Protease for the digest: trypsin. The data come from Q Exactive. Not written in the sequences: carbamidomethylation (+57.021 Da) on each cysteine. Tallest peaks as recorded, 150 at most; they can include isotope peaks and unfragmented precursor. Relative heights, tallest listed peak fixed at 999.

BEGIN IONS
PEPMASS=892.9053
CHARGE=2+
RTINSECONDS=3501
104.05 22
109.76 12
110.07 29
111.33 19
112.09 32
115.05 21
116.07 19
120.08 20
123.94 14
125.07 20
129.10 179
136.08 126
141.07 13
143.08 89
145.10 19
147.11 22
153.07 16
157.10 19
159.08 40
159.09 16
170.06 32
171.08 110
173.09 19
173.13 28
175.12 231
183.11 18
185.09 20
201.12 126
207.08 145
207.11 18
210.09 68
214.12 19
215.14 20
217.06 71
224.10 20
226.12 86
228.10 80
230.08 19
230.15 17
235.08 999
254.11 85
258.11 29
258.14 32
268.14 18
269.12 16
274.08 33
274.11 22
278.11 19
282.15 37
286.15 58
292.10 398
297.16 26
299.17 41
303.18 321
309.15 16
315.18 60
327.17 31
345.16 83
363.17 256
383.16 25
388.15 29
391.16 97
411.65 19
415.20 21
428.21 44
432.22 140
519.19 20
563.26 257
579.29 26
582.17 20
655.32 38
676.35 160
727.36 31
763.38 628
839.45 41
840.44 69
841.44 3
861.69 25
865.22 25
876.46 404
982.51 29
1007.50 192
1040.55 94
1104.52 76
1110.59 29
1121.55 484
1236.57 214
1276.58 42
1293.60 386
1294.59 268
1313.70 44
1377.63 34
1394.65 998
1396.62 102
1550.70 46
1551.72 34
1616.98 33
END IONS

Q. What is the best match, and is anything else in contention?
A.
#1 M[+15.9949]SGVTGDNMLSLMEQR - confident, 99%

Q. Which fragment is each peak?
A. 235.08 is b2; 1394.65 is y12; 763.38 is y6; 1121.55 is y9; 876.46 is y7; 292.10 is b3; 1293.60 is y11; 303.18 is y2; 563.26 is y4; 363.17 is a4; 175.12 is y1; 1236.57 is y10; 1007.50 is y8; 129.10 is int. GV-CO; 676.35 is y5; 207.08 is a2; 432.22 is y3; 201.12 is int. VT; 171.08 is b2-CH4SO; 391.16 is b4; 228.10 is b3-CH4SO; 1104.52 is y9-NH3; 217.06 is b2-H2O; 286.15 is y2-NH3; 1276.58 is y11-NH3; 159.08 is int. TG; 1377.63 is y12-NH3; 274.08 is b3-H2O; 112.09 is imm(R-NH3); 258.14 is int. GVT; 327.17 is b4-CH4SO; 388.15 is int. TGDN; 258.11 is int. EQ; 173.13 is int. VT-CO; 104.05 is imm(M); 415.20 is y3-NH3; 157.10 is int. GV; 230.08 is int. DN; 183.11 is int. VT-H2O; 141.07 is int. TG-H2O

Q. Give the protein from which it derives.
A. Small ribosomal subunit protein uS4 (rpsD, A0AA87NLE2, Treponema medium), residues 81 to 96.

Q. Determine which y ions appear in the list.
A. y1, y2, y3, y4, y5, y6, y7, y8, y9, y10, y11 and y12.

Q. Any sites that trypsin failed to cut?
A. No, none.

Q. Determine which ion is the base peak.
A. The m/z 235.08 peak is b2, meaning the first 2 residues (MS), charge 1+.